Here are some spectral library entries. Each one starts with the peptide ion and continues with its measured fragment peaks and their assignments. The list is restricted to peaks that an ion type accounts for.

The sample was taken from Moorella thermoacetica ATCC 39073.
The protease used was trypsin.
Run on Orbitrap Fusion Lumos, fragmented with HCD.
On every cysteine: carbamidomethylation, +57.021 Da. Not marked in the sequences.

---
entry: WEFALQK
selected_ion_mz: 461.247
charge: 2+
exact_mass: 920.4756
peak_list:
  - [120.081, 23, "F immonium"]
  - [129.102, 41, "y1-H2O"]
  - [130.087, 20, "y1-NH3"]
  - [147.113, 41, "y1"]
  - [159.092, 100, "W immonium"]
  - [230.150, 20, "y4(2+)"]
  - [257.161, 19, "y2-H2O"]
  - [258.145, 36, "y2-NH3"]
  - [275.171, 28, "y2"]
  - [288.134, 19, "a2"]
  - [316.129, 19, "b2"]
  - [330.145, 11, "int. EFA-H2O"]
  - [332.199, 9, "int. FAL"]
  - [348.157, 17, "int. EFA"]
  - [388.256, 27, "y3"]
  - [452.733, 24, "precursor-NH3(2+)"]
  - [459.293, 27, "y4"]
  - [606.362, 83, "y5"]
  - [717.394, 26, "y6-H2O"]
  - [735.405, 70, "y6"]
Match confidence: 0.99

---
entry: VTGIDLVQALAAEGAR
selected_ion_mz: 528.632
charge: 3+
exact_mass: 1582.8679
peak_list:
  - [157.134, 12, "int. AL-CO"]
  - [173.129, 16, "a2"]
  - [175.120, 15, "y1"]
  - [185.128, 9, "int. AL"]
  - [201.124, 20, "b2"]
  - [228.134, 7, "int. VQ"]
  - [240.136, 7, "b3-H2O"]
  - [286.149, 12, "y3-NH3"]
  - [303.178, 26, "y3"]
  - [328.188, 4, "int. DLV"]
  - [371.232, 5, "b4"]
  - [387.187, 9, "int. TGID"]
  - [415.191, 10, "y4-NH3"]
  - [432.219, 22, "y4"]
  - [434.735, 9, "y9-H2O(2+)"]
  - [468.245, 9, "b5-H2O"]
  - [486.259, 11, "b5"]
  - [503.258, 57, "y5"]
  - [571.346, 8, "a6"]
  - [574.295, 100, "y6"]
  - [581.333, 7, "b6-H2O"]
  - [599.341, 27, "b6"]
  - [687.382, 38, "y7"]
  - [698.411, 12, "b7"]
  - [758.417, 45, "y8"]
  - [826.463, 11, "b8"]
  - [869.453, 8, "y9-NH3"]
  - [886.476, 26, "y9"]
  - [897.507, 15, "b9"]
  - [985.553, 6, "y10"]
Match confidence: 0.99

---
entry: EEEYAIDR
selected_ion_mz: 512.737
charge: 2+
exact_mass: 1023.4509
peak_list:
  - [136.076, 100, "Y immonium"]
  - [175.119, 47, "y1"]
  - [231.098, 15, "a2"]
  - [241.082, 32, "b2-H2O"]
  - [259.093, 14, "b2"]
  - [273.121, 13, "y2-NH3"]
  - [290.146, 33, "y2"]
  - [370.125, 19, "b3-H2O"]
  - [403.232, 33, "y3"]
  - [474.267, 71, "y4"]
  - [637.333, 51, "y5"]
Match confidence: 0.90

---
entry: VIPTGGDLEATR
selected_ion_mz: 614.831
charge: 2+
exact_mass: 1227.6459
peak_list:
  - [159.076, 2, "int. TG"]
  - [171.113, 24, "int. PT-CO"]
  - [175.119, 10, "y1"]
  - [181.098, 2, "int. PT-H2O"]
  - [185.165, 33, "a2"]
  - [199.108, 18, "int. PT"]
  - [213.160, 8, "b2"]
  - [238.119, 3, "int. PTG-H2O"]
  - [256.129, 2, "int. PTG"]
  - [276.168, 2, "y2"]
  - [313.151, 2, "int. PTGG"]
  - [347.204, 8, "y3"]
  - [428.177, 6, "int. PTGGD"]
  - [460.229, 3, "y9(2+)"]
  - [476.248, 7, "y4"]
  - [499.750, 6, "y10-H2O(2+)"]
  - [508.754, 100, "y10(2+)"]
  - [589.331, 20, "y5"]
  - [704.351, 4, "y6"]
  - [761.380, 10, "y7"]
  - [818.401, 88, "y8"]
  - [901.440, 6, "y9-H2O"]
  - [919.448, 82, "y9"]
  - [998.485, 4, "y10-H2O"]
  - [1016.501, 79, "y10"]
Match confidence: 0.99